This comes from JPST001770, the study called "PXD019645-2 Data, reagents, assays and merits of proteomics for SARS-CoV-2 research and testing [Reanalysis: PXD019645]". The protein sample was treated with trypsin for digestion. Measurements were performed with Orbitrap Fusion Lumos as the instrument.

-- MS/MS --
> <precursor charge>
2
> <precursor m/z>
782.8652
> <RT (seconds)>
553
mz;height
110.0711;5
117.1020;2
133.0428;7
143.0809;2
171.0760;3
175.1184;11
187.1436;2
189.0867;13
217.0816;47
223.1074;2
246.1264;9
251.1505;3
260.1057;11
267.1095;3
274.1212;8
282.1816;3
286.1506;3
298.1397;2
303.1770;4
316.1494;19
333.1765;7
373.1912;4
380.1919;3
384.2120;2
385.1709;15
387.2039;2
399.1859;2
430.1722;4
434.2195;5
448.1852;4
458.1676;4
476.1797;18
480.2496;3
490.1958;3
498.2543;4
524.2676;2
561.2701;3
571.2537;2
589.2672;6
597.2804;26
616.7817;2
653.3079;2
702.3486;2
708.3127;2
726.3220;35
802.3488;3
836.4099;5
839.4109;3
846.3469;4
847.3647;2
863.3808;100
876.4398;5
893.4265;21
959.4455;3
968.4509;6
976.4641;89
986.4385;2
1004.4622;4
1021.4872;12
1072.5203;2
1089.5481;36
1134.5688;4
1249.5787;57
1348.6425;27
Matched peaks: y1 (175.1184), y2 (303.1770), y3 (434.2195), y4 (597.2804), y5 (726.3220), y6 (863.3808), y7 (976.4641), y8 (1089.5481), y9 (1249.5787), y10 (1348.6425), b2 (217.0816), b3 (316.1494), b4 (476.1797), b5 (589.2672), b6 (702.3486), b7 (839.4109), b8 (968.4509), y2-NH3 (286.1506), y5-H2O (708.3127), y6-NH3 (846.3469), y7-NH3 (959.4455), y8-NH3 (1072.5203), y9-NH3++ (616.7817), b3-H2O (298.1397), b4-H2O (458.1676), b5-H2O (571.2537), a2 (189.0867), a4 (448.1852), a5 (561.2701), internal-C[Carbamidomethyl]I-CO (246.1264), internal-LH (251.1505), internal-VC[Carbamidomethyl] (260.1057), internal-HE (267.1095), internal-C[Carbamidomethyl]I (274.1212), internal-VC[Carbamidomethyl]I (373.1912), internal-LHE (380.1919), internal-C[Carbamidomethyl]IL (387.2039), internal-HEY (430.1722), internal-C[Carbamidomethyl]ILH (524.2676), Imm-H (110.0711), Imm-C(cam) (133.0428)
Sequence: SEVC[Carbamidomethyl]ILHEYMQR (99%)
Formula: C66H105N19O21S2
Explained intensity: 84%
Bond coverage: 10 of 11
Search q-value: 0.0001
Neutral mass: 1563.716 Da